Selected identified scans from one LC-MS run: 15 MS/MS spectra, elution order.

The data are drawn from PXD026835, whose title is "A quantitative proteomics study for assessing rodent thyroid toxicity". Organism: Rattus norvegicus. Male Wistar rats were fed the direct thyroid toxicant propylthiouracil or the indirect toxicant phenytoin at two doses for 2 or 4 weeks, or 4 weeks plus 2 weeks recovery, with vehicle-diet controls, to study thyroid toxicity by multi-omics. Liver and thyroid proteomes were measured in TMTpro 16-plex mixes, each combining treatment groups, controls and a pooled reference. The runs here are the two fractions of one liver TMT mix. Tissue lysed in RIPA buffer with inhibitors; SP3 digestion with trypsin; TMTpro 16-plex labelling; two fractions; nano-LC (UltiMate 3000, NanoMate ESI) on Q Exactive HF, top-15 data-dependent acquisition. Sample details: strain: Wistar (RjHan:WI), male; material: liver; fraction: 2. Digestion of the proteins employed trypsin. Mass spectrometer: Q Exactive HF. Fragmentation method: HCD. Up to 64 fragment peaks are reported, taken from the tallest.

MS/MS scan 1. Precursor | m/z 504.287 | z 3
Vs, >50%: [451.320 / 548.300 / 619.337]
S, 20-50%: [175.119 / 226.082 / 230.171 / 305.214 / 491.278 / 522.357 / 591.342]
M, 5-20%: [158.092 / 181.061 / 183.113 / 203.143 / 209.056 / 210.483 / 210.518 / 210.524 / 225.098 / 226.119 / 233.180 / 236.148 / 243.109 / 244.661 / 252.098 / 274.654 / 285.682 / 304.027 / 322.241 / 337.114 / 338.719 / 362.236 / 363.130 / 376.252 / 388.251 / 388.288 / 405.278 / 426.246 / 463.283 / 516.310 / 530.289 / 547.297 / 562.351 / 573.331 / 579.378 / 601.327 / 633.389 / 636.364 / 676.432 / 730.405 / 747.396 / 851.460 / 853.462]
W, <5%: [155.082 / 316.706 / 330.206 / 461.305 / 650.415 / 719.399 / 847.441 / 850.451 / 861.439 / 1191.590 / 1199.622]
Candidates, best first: {"[TMTpro]-GEGAQNQAK[TMTpro]": "almost certain"}
Modified residues: a TMTpro tag on the N-terminus and a TMTpro tag on K9; Calculated mass: 1509.8397 Da; Bonds covered: 8 of 8; Observed mass: 1509.839 Da
Identified fragments: b3 548.300; y1 451.320; b4 619.337; y2 522.357; tag ion 305.214; b2 491.278; a4 591.342; b5 747.396; b1 362.236; b3-H2O 530.289; b4-H2O 601.327; int. QN 243.109; y3-NH3 633.389; a2 463.283; b6 861.439; a5 719.399; y3 650.415

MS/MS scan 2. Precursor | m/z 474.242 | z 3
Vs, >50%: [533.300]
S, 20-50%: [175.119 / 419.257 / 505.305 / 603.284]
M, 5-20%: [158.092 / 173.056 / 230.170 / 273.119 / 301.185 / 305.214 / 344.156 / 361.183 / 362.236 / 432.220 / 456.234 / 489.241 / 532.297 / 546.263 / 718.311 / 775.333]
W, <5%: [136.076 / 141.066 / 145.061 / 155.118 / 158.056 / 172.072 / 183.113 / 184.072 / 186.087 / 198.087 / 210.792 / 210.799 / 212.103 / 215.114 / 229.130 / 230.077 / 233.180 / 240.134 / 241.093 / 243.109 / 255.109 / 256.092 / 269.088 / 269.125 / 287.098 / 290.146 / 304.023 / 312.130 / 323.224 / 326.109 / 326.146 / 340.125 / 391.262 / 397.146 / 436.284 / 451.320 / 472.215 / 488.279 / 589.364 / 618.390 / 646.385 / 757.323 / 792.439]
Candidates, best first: {"[TMTpro]-GGNIGDGGGAADR": "almost certain"}
Modified residues: a TMTpro tag on the N-terminus; Calculated mass: 1419.7027 Da; Bonds covered: 12 of 12; Observed mass: 1419.704 Da
Identified fragments: b3 533.300; y1 175.119; y7 603.284; a3 505.305; b2 419.257; y5 489.241; b1 362.236; y3 361.183; y6 546.263; y9 775.333; y1-NH3 158.092; tag ion 305.214; y2-NH3 273.119; y8 718.311; y3-NH3 344.156; int. GD 173.056; y4 432.220; int. GN 172.072; y9-H2O 757.323; y2 290.146; a4 618.390; int. GGGA 243.109; int. GGA 186.087; int. GDG 230.077; int. GDGG 287.098; int. GD-CO 145.061; a2 391.262; b4 646.385; y5-NH3 472.215

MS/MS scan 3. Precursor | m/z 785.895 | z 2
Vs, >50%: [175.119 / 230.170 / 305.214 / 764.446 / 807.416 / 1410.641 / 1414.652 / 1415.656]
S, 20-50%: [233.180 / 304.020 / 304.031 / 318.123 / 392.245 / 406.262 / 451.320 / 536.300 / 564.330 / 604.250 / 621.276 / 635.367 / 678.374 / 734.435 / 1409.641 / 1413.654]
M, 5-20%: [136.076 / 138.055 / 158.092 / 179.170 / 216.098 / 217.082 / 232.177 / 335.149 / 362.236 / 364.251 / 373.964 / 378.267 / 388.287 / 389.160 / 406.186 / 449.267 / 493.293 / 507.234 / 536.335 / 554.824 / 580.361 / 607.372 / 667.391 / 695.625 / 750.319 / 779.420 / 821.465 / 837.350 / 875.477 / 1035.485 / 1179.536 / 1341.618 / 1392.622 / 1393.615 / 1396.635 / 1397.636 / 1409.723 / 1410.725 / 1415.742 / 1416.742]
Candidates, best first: {"[TMTpro]-SGSVVSENTAC[Carbamidomethyl]R": "almost certain"}
Modified residues: a TMTpro tag on the N-terminus and carbamidomethylation on C11; Calculated mass: 1569.7742 Da; Bonds covered: 11 of 11; Observed mass: 1569.775 Da
Identified fragments: y1 175.119; tag ion 305.214; b4 635.367; y5 621.276; b3 536.300; b5 734.435; y2-NH3 318.123; y5-NH3 604.250; b1 392.245; y3 406.186; y1-NH3 158.092; y2 335.149; y11 1179.536; y7 837.350; a4 607.372; a1 364.251; b6 821.465; y9 1035.485; y6 750.319; y4 507.234; b2 449.267; y3-NH3 389.160
Further peaks fit a co-eluting peptide: [TMTpro]-TSANEPSEK[TMTpro] (2+), giving y1 451.320; b2 493.293; b3 564.330; y2 580.361; y3 667.391; b4 678.374; y4 764.446; b5 807.416

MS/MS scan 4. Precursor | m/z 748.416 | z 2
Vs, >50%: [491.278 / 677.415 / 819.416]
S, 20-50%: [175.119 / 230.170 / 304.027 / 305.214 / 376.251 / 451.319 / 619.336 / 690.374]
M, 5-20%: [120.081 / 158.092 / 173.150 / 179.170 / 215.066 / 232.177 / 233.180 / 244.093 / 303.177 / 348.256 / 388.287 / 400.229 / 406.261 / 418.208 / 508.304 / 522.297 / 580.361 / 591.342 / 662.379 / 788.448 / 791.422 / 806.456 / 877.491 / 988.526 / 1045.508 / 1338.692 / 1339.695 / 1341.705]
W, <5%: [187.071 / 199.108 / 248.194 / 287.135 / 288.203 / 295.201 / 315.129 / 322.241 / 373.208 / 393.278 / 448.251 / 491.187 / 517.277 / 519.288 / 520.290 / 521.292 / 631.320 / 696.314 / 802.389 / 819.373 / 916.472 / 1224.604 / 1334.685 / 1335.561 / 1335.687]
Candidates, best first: {"[TMTpro]-ADQAEPEK[TMTpro]": "almost certain"}
Modified residues: a TMTpro tag on the N-terminus and a TMTpro tag on K8; Calculated mass: 1494.8175 Da; Bonds covered: 7 of 7; Observed mass: 1494.817 Da
Identified fragments: y3 677.415; b2 491.278; b5 819.416; y1 451.319; b3 619.336; b4 690.374; tag ion 305.214; b1 376.251; a1 348.256; a5 791.422; a4 662.379; y4-H2O 788.448; y2 580.361; a3 591.342; y6-NH3 988.526; b7 1045.508; y4 806.456; int. DQ 244.093; y5 877.491; int. DQA 315.129; b5-NH3 802.389; b6 916.472

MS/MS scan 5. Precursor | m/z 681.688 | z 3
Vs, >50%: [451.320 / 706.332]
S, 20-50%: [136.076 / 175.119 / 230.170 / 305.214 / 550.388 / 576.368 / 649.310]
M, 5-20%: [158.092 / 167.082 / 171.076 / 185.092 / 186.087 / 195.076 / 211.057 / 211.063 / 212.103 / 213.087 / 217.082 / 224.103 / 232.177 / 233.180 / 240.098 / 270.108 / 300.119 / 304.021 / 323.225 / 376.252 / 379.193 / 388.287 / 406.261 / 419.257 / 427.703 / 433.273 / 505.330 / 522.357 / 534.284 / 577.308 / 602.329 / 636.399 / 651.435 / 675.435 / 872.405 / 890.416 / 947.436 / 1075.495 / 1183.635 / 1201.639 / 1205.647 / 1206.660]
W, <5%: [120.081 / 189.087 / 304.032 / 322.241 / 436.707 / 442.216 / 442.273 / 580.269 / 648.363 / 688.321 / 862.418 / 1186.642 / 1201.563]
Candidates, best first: {"[TMTpro]-NDDGPSGQTSETVK[TMTpro]": "almost certain"}
Modified residues: a TMTpro tag on the N-terminus and a TMTpro tag on K14; Calculated mass: 2042.0413 Da; Bonds covered: 10 of 13; Observed mass: 2042.042 Da
Identified fragments: y1 451.320; b4 706.332; tag ion 305.214; b3 649.310; y2 550.388; y3 651.435; b2 534.284; b6 890.416; b1 419.257; b7 947.436; b6-H2O 872.405; int. DGP 270.108; b8 1075.495; a6 862.418; b4-H2O 688.321

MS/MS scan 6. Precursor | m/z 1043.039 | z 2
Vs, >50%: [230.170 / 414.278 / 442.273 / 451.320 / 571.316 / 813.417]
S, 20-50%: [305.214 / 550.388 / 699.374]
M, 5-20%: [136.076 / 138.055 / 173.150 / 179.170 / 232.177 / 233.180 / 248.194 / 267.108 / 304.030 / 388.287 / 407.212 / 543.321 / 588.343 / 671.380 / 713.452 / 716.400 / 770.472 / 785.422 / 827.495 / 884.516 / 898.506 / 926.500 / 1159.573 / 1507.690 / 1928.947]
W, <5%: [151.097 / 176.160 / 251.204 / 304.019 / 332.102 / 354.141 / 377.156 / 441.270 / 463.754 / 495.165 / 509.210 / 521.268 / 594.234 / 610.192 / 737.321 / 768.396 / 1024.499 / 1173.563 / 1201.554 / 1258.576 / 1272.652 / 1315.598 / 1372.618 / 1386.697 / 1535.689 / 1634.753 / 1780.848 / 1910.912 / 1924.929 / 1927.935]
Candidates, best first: {"[TMTpro]-HEQNIDC[Carbamidomethyl]GGGYVK[TMTpro]": "almost certain"}
Modified residues: a TMTpro tag on the N-terminus, carbamidomethylation on C7 and a TMTpro tag on K13; Calculated mass: 2084.0606 Da; Bonds covered: 12 of 12; Observed mass: 2084.063 Da
Identified fragments: y1 451.320; b1 442.273; a1 414.278; b4 813.417; b2 571.316; tag ion 305.214; b3 699.374; y2 550.388; b5 926.500; y6 884.516; a2 543.321; a5 898.506; y8 1159.573; y3 713.452; y4 770.472; a4 785.422; a3 671.380; y5 827.495; a11 1507.690; Imm-Y 136.076; b11 1535.689; a7 1173.563; b10 1372.618; b6^2 521.268; b6-NH3 1024.499; b8 1258.576; y9 1272.652; y10 1386.697; int. C[Carbamidomethyl]GGG 332.102; b7 1201.554; b12 1634.753; b9 1315.598

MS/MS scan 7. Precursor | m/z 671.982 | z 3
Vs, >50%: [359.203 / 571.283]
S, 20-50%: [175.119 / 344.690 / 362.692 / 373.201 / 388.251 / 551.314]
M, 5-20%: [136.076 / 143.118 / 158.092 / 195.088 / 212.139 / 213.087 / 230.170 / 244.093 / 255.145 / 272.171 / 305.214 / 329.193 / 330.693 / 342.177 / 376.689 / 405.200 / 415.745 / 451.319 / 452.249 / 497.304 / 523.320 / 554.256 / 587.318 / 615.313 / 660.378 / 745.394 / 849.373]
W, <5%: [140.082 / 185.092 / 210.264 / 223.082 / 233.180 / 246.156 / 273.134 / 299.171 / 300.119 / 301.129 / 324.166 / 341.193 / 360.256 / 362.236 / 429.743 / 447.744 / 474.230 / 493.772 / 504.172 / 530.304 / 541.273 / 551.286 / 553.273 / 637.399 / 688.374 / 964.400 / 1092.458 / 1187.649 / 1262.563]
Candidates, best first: {"[TMTpro]-M[Oxidation]YHGIQDYDPDSPR": "almost certain"}
Modified residues: a TMTpro tag on the N-terminus and oxidation on M1; Calculated mass: 2012.9223 Da; Bonds covered: 12 of 13; Observed mass: 2012.924 Da
Identified fragments: y5 571.283; y3 359.203; b2-CH4SO 551.314; y1 175.119; b1 452.249; y2-NH3 255.145; b4^2 405.200; Imm-Y 136.076; b3^2 376.689; b2 615.313; y2 272.171; tag ion 305.214; y7 849.373; int. HG 195.088; a2 587.318; y5-NH3 554.256; int. DP 213.087; y3-NH3 342.177; b4-CH4SO 745.394; y1-NH3 158.092; int. QD 244.093; y8 964.400; int. YH-CO 273.134; b3-CH4SO 688.374; y5-H2O 553.273; int. PDS 300.119; y11 1262.563; int. YH 301.129; y9 1092.458; int. SP 185.092; y3-H2O 341.193; y4 474.230; int. GIQ 299.171

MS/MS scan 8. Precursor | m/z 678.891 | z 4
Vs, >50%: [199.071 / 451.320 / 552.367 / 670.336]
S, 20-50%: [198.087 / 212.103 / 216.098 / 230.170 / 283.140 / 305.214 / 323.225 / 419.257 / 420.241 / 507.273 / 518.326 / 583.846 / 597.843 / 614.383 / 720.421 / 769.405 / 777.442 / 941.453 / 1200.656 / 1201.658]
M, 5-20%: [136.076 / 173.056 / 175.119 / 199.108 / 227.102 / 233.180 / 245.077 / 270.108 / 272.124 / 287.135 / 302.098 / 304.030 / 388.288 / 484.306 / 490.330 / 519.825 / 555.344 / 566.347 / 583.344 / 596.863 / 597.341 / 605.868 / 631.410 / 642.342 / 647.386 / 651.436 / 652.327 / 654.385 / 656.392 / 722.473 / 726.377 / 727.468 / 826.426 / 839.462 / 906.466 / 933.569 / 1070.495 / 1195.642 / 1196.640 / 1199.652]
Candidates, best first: {"[TMTpro]-K[TMTpro]TEAATTAGNPEPNAVTK[TMTpro]": "almost certain"}
Modified residues: a TMTpro tag on the N-terminus, a TMTpro tag on K1 and a TMTpro tag on K18; Calculated mass: 2711.5275 Da; Bonds covered: 12 of 17; Observed mass: 2711.535 Da
Identified fragments: y1 451.320; y2 552.367; tag ion 305.214; int. PNA 283.140; b10^2 777.442; b9^2 720.421; b5^2 555.344; y3 651.436; b6^2 605.868; b7^2 656.392; y6 933.569; int. EAA 272.124; b4^2 519.825; y4 722.473; b7-H2O^2 647.386; b3^2 484.306; b6-H2O^2 596.863

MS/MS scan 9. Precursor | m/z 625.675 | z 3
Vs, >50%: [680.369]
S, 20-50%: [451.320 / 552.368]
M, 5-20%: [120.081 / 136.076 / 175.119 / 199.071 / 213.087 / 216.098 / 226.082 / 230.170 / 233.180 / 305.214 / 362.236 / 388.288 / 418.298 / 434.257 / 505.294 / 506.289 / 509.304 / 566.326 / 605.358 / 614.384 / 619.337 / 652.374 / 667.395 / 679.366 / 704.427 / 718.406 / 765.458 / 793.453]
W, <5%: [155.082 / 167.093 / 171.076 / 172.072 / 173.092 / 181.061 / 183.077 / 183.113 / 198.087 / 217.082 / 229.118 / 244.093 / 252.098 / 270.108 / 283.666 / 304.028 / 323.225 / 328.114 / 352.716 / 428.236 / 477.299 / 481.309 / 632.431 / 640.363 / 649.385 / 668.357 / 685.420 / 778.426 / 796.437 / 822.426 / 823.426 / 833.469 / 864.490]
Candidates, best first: {"[TMTpro]-GFGNIATNEDTK[TMTpro]": "almost certain"}
Modified residues: a TMTpro tag on the N-terminus and a TMTpro tag on K12; Calculated mass: 1874.0031 Da; Bonds covered: 10 of 11; Observed mass: 1874.003 Da
Identified fragments: b4 680.369; y1 451.320; y2 552.368; b3 566.326; b2 509.304; tag ion 305.214; y3 667.395; b5 793.453; Imm-F 120.081; a4 652.374; b1 362.236; a5 765.458; int. TN 216.098; int. DT-H2O 199.071; int. NE-H2O 226.082; b6 864.490; y4 796.437; int. GN 172.072; a2 481.309; int. NE 244.093; int. AT 173.092; int. DT 217.082; int. AT-H2O 155.082; y4-H2O 778.426; int. TN-H2O 198.087; y3-H2O 649.385

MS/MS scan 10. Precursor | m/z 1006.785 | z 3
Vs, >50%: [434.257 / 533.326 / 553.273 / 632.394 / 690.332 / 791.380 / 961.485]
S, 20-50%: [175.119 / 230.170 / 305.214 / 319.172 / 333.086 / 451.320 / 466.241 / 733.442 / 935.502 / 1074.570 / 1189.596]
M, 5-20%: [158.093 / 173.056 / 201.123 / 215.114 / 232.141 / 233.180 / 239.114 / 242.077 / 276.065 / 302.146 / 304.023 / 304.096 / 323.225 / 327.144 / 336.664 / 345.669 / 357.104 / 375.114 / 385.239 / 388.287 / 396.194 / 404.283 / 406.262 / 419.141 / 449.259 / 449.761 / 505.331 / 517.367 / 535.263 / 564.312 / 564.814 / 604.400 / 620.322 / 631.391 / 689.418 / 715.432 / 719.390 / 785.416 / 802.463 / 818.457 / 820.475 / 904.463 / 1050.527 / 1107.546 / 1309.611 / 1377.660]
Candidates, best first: {"[TMTpro]-EVVTSDDGSDC[Carbamidomethyl]GDGMDLGLTHSFSGR": "almost certain"}
Modified residues: a TMTpro tag on the N-terminus and carbamidomethylation on C11; Calculated mass: 3017.3303 Da; Bonds covered: 21 of 25; Observed mass: 3017.333 Da
Identified fragments: b3 632.394; b2 533.326; y5 553.273; b1 434.257; y7 791.380; y6 690.332; y9 961.485; b4 733.442; y10 1074.570; y1 175.119; y4 466.241; tag ion 305.214; y3 319.172; y11 1189.596; b6 935.502; int. DC[Carbamidomethyl]G 333.086; y6^2 345.669; b7 1050.527; y2 232.141; int. TH 239.114; a2 505.331; y13 1377.660; a3 604.400; y1-NH3 158.093; int. SDDG 375.114; y8 904.463; b4-H2O 715.432; a1 406.262; int. DGM 304.096; y6-H2O^2 336.664; b10 1309.611; y7^2 396.194; int. TSDD 419.141; b8 1107.546; y3-NH3 302.146; int. DC[Carbamidomethyl] 276.065; int. DG 173.056; b5-H2O 802.463; int. VT 201.123; b5 820.475; y2-NH3 215.114; y5-H2O 535.263

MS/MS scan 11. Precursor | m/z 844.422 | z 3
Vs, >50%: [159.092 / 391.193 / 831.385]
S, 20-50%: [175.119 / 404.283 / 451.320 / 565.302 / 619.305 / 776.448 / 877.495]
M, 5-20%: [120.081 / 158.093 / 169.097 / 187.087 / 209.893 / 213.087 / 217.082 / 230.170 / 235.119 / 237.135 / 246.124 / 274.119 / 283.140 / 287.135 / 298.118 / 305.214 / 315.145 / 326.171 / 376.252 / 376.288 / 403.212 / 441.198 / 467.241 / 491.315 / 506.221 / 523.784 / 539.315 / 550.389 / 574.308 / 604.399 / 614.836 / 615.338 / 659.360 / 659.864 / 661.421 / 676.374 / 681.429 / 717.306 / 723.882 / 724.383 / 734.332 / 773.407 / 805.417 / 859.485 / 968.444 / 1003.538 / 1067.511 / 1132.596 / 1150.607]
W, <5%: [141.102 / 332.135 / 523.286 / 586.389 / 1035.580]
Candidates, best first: {"[TMTpro]-VSLGDTWSWQVHPDIDSER": "almost certain"}
Modified residues: a TMTpro tag on the N-terminus; Calculated mass: 2530.2413 Da; Bonds covered: 15 of 18; Observed mass: 2530.244 Da
Identified fragments: Imm-W 159.092; y7 831.385; y3 391.193; y5 619.305; b5 776.448; b1 404.283; y1 175.119; b6 877.495; y8 968.444; b2 491.315; b3 604.399; tag ion 305.214; int. PD 213.087; b8-H2O 1132.596; y9 1067.511; y6 734.332; b6-H2O 859.485; a1 376.288; int. PDID 441.198; int. WS 274.119; b8 1150.607; int. VH 237.135; int. HP 235.119; b4 661.421; y1-NH3 158.093; int. WQ 315.145; y6-NH3 717.306; y2-NH3 287.135; y4 506.221; int. WS-CO 246.124; int. DT 217.082; int. PDI 326.171; b3-H2O 586.389

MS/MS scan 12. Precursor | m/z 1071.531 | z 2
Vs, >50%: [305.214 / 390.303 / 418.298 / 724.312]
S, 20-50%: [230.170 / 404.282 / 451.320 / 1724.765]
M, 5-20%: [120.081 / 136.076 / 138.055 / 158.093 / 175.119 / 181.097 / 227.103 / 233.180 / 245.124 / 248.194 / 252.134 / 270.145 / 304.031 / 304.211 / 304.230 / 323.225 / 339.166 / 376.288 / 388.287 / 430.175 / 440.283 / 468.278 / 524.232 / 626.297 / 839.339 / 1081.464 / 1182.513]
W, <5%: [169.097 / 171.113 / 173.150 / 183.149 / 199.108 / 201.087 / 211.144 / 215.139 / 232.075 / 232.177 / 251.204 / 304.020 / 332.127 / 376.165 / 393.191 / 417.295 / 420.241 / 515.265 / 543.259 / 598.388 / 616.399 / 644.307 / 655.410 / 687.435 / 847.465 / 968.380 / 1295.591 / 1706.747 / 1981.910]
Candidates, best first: {"[TMTpro]-IPTAC[Carbamidomethyl]ITIEDAEMMSR": "almost certain"}
Modified residues: a TMTpro tag on the N-terminus and carbamidomethylation on C5; Calculated mass: 2141.0491 Da; Bonds covered: 12 of 15; Observed mass: 2141.047 Da
Identified fragments: a1 390.303; b1 418.298; tag ion 305.214; y6 724.312; y15 1724.765; y4 524.232; y1 175.119; int. PTAC[Carbamidomethyl] 430.175; y7 839.339; y10 1182.513; int. PTA-H2O 252.134; int. PTA 270.145; int. PT-H2O 181.097; y2-NH3 245.124; y1-NH3 158.093; y9 1081.464; y3-NH3 376.165; int. PT 199.108; int. AEM 332.127; int. PTAC[Carbamidomethyl]I 543.259; y15-H2O 1706.747; b4 687.435; int. AC[Carbamidomethyl] 232.075; int. AE 201.087; b3-H2O 598.388; int. PT-CO 171.113; y8 968.380; y3 393.191; b3 616.399; int. IT 215.139; y11 1295.591; b5 847.465; int. PTAC[Carbamidomethyl]IT 644.307

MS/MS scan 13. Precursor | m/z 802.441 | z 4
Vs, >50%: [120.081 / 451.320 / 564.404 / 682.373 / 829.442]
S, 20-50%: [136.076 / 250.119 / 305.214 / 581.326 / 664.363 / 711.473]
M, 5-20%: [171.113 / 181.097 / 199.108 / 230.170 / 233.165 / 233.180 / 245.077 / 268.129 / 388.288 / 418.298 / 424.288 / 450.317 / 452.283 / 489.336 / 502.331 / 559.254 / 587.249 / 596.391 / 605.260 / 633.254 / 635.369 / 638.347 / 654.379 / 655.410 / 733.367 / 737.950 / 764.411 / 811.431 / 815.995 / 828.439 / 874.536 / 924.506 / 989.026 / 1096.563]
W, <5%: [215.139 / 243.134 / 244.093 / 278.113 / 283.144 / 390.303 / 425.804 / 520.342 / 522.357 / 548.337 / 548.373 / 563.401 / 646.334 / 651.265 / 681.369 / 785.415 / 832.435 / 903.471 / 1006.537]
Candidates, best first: {"[TMTpro]-FETFPTSVSK[TMTpro]DELENYFIK[TMTpro]": "almost certain"}
Modified residues: a TMTpro tag on the N-terminus, a TMTpro tag on K10 and a TMTpro tag on K19; Calculated mass: 3205.7369 Da; Bonds covered: 10 of 18; Observed mass: 3205.735 Da
Identified fragments: y1 451.320; Imm-F 120.081; b4 829.442; y2 564.404; b3 682.373; y3 711.473; b2 581.326; Imm-Y 136.076; int. NY-CO 250.119; b3-H2O 664.363; tag ion 305.214; b1 452.283; b4-H2O 811.431; int. PT-H2O 181.097; int. SK[TMTpro]DE 764.411; int. SK[TMTpro]D 635.369; int. PT-CO 171.113; int. PT 199.108; a3 654.379; int. SK[TMTpro]-H2O 502.331; y4 874.536; int. DE 245.077; b11^2 924.506; b7-H2O 1096.563; b12^2 989.026; a1 424.288; int. NY 278.113; int. EN 244.093; int. EL 243.134; int. SK[TMTpro] 520.342; int. K[TMTpro]D 548.337; int. EL-CO 215.139

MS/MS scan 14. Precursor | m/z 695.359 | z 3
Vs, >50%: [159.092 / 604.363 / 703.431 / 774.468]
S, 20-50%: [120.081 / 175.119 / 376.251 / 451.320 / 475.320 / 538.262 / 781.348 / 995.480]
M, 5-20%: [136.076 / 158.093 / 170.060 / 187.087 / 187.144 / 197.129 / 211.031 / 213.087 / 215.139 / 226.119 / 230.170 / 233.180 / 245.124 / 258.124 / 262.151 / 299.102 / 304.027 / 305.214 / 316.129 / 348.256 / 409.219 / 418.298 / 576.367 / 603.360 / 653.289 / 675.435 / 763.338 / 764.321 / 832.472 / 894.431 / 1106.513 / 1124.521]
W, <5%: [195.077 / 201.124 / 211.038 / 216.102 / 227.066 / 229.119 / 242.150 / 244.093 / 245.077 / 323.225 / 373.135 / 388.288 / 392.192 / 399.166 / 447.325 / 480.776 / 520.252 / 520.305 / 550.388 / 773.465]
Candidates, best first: {"[TMTpro]-AVEVAWETLQDEFSR": "almost certain"}
Modified residues: a TMTpro tag on the N-terminus; Calculated mass: 2083.0547 Da; Bonds covered: 14 of 14; Observed mass: 2083.055 Da
Identified fragments: Imm-W 159.092; b3 604.363; b5 774.468; b4 703.431; b1 376.251; y4 538.262; b2 475.320; y1 175.119; Imm-F 120.081; y8 995.480; y6 781.348; y5 653.289; tag ion 305.214; y3 409.219; y7 894.431; int. TL-CO 187.144; y6-NH3 764.321; y9 1124.521; a4 675.435; y2-NH3 245.124; a3 576.367; y1-NH3 158.093; y2 262.151; int. WE 316.129; int. AW 258.124; int. TL-H2O 197.129; int. TL 215.139; y9-H2O 1106.513; y6-H2O 763.338; a1 348.256; int. QDE 373.135; int. DE 245.077; y4-H2O 520.252; int. DE-H2O 227.066; int. VE-CO 201.124; int. QD 244.093; a2 447.325; y3-NH3 392.192; int. VE 229.119; int. LQ 242.150

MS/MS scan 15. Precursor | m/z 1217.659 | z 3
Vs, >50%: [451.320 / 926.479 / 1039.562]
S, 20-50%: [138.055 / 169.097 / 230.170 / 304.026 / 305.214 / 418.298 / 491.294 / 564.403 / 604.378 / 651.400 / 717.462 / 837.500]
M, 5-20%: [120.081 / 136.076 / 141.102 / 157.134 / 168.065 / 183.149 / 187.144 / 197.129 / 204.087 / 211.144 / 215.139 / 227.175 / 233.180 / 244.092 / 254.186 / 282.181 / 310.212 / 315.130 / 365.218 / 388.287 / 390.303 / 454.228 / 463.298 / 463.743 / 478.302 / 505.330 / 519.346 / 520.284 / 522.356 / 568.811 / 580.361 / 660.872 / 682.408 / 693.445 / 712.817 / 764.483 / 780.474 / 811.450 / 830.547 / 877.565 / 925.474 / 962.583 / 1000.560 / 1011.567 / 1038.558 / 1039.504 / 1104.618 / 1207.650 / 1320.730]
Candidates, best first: {"[TMTpro]-ITYEDLPAIITIQDAINNNSFYGSEIK[TMTpro]": "almost certain"}
Modified residues: a TMTpro tag on the N-terminus and a TMTpro tag on K27; Calculated mass: 3649.9376 Da; Bonds covered: 14 of 26; Observed mass: 3649.955 Da
Identified fragments: b5 926.479; b6 1039.562; y1 451.320; int. PA 169.097; tag ion 305.214; b1 418.298; y5 837.500; y2 564.403; b8 1207.650; int. LPA 282.181; Imm-Y 136.076; b2 519.346; int. QD 244.092; y4 780.474; y6 1000.560; b3 682.408; b4 811.450; int. PA-CO 141.102; Imm-F 120.081; a1 390.303; int. IT 215.139; int. IT-CO 187.144; int. QDA 315.130; int. IT-H2O 197.129; a6 1011.567; y3 693.445; int. II 227.175; b9 1320.730; int. LP-CO 183.149; int. LP 211.144